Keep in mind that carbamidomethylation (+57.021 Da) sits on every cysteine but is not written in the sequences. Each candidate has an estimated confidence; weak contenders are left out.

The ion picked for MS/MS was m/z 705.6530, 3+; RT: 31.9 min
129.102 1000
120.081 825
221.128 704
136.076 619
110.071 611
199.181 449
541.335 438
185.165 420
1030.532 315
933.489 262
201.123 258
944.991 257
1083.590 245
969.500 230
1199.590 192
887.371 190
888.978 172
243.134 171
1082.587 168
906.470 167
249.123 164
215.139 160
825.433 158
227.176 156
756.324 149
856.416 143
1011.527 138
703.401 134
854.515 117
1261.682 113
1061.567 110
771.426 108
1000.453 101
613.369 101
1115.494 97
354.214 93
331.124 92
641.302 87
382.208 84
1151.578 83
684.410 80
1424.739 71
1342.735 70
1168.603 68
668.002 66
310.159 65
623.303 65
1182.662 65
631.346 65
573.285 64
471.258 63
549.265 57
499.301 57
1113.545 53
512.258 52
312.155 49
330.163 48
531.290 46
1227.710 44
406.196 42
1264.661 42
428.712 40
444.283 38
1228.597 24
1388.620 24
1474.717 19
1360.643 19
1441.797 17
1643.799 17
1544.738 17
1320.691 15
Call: EADLDHYSAIIMDEAHER, probability 0.90
Modifications: none
Formula: C89H135N25O33S
Monoisotopic mass: 2113.9375 Da
Explained intensity: 18%
Order not shown by the fragments: E1-A9, A15-R18
Peak annotations: 512.258 [y(4)], 641.302 [y(5)], 756.324 [y(6)], 887.371 [y(7)], 1000.453 [y(8)], 1113.545 [y(9)], 1115.494 [b(10)], 1228.597 [b(11)], 312.155 [y(5)-H2O 2+], 110.071 [imm H], 136.076 [imm Y]

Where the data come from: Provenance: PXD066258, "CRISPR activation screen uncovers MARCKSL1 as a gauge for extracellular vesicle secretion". The sample derives from Homo sapiens. Enzymatic digestion was performed using trypsin. These are HCD spectra.